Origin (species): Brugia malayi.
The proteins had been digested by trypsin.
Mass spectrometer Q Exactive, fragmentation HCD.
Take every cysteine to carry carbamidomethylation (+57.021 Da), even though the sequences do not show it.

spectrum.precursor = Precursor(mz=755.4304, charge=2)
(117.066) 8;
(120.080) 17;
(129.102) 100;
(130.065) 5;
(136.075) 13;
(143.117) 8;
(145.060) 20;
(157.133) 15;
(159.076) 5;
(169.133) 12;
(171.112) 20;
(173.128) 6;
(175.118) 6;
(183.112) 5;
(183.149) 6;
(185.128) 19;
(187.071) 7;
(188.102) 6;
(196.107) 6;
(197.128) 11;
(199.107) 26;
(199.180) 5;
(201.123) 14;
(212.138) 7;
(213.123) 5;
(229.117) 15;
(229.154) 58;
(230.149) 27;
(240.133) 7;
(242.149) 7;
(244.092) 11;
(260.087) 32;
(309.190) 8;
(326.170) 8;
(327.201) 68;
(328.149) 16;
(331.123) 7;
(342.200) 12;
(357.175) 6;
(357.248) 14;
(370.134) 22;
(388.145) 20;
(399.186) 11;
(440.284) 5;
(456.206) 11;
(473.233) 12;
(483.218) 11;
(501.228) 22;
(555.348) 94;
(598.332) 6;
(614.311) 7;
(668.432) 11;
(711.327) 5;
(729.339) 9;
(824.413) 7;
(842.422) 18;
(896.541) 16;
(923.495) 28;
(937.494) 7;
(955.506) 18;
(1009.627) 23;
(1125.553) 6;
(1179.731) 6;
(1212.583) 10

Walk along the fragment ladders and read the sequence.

Converting the precursor at m/z 755.4304 (2+) to neutral mass gives 1508.846 Da.

y ladder, starting at 19.018 for water plus a proton, read from the C-terminus:
y2 229.154: +210.136 = possibly L/I + P
y3 357.248: +128.094 = K
y5 555.348: +198.100 = possibly P + T
y6 668.432: +113.084 = L/I
y8 896.541: +228.109 = possibly D + L/I, or E + V, or M + P
y9 1009.627: +113.086 = L/I
y11 1179.731: +170.104 = possibly A + V, or G + L/I
From the final y ion to the whole peptide (MH+): 330.12 = a gap that this step does not resolve

b series, reading in from the N-terminus, initial value a proton (1.007):
b2 145.060: +144.053 = possibly G + S
b3 260.087: +115.027 = D
b4 331.123: +71.036 = A
b5 388.145: +57.022 = G
b6 501.228: +113.083 = L/I
b7 614.311: +113.083 = L/I
b8 729.339: +115.028 = D
b9 842.422: +113.083 = L/I
b10 955.506: +113.084 = L/I

These steps get as far as <144.053>DAGLLDLL<198.100>K<210.136>, leaving the gaps open. Read L as L or I.

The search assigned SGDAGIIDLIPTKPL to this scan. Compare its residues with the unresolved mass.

The gap of 144.053 is SG, calculated 144.053.
The gap of 198.100 is PT, calculated 198.100.
The gap of 210.136 is PL, calculated 210.137.
The whole peptide comes to 1508.845 Da, against 1508.846 measured.

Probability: 99%
Fragment matches: 555.348: y5; 327.201: PTK internal; 229.154: y2; 260.087: b3; 230.149: TK internal; 199.107: PT internal; 1009.627: y9; 370.134: b5-18; 501.228: b6; 171.112: GI internal; 388.145: b5; 145.060: b2; 955.506: b10; 842.422: b9; 896.541: y8; 229.117: ID internal; 357.248: y3; 201.123: ID-28 internal; 342.200: IID internal; 473.233: a6; 483.218: b6-18; 244.092: GDA internal; 668.432: y6; 729.339: b8; 143.117: GI-28 internal; 117.066: a2; 309.190: PTK-18 internal; 614.311: b7; 242.149: AGI internal; 937.494: b10-18; 212.138: TK-18 internal; 187.071: DA internal; 824.413: b9-18; 331.123: b4; 1179.731: y11; 357.175: DAGI internal; 440.284: y4-18; 711.327: b8-18; 159.076: DA-28 internal